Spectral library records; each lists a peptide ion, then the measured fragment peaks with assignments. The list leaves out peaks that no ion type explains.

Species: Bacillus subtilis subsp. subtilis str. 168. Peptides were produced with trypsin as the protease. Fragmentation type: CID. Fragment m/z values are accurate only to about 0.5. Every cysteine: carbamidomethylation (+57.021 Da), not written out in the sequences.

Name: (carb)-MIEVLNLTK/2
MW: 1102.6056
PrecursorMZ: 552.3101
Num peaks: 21
175.06 10 b1
248.06 12 y2
288.16 16 b2
361.31 16 y3
417.11 55 b3
457.26 7 y4-H2O
465.34 16 y8 2+
475.29 100 y4
516.18 76 b4
517.05 7 b4 M+1
543.37 59 prec-H2O 2+
588.40 76 y5
629.34 60 b5
630.43 10 b5 M+1
687.49 50 y6
816.57 59 y7
856.46 32 b7
929.68 63 y8
939.62 5 b8-H2O
940.56 6 b8-NH3
957.56 41 b8
Conf.: 0.90